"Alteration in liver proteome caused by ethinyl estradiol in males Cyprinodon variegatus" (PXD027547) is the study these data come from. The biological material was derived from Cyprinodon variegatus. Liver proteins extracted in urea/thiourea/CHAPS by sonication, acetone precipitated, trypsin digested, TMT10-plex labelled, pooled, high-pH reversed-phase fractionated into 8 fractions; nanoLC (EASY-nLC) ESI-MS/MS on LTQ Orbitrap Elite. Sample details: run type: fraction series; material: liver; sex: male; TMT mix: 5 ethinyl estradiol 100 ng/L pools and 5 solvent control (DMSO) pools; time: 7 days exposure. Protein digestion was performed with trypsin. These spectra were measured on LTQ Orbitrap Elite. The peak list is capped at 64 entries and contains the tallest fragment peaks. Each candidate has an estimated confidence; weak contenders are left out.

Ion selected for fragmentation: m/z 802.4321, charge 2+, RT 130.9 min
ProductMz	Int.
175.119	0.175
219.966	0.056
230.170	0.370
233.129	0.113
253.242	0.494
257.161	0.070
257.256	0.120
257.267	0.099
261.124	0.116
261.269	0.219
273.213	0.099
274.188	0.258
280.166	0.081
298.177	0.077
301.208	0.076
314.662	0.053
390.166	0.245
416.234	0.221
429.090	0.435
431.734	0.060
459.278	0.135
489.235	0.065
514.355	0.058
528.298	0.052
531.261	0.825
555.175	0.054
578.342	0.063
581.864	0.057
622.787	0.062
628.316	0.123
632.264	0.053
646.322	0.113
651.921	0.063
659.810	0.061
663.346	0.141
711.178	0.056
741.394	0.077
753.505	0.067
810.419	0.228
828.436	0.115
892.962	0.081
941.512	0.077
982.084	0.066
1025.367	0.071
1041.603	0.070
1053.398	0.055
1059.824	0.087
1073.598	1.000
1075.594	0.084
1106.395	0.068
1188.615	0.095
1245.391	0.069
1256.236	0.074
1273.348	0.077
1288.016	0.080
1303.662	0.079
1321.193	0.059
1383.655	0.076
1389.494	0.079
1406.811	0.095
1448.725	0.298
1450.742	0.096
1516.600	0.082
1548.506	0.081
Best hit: [TMT6plex]-ADDPLSLPYEVR
Probability: 0.99
Precursor mass error: +2.5 ppm
Bond coverage: 9 of 11
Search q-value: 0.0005
Protein match: Arachidonate 15-lipoxygenase B-like (A0A3Q2GQK1)
Position in protein: 161-172
Organism: Cyprinodon variegatus
Precursor neutral mass: 1602.850 Da
Ions assigned: 175.119 y1; 230.170 intact tag; 233.129 int. PY-CO; 257.161 y2-NH3; 261.124 int. PY; 273.213 a1; 274.188 y2; 280.166 int. PLS-H2O; 298.177 int. PLS; 301.208 b1; 390.166 int. PYE; 416.234 b2; 489.235 int. PYEV; 528.298 y9-H2O(2+); 531.261 b3; 628.316 b4; 646.322 y5-NH3; 663.346 y5; 741.394 b5; 810.419 b6-H2O; 828.436 b6; 941.512 b7; 1073.598 y9; 1188.615 y10; 1303.662 y11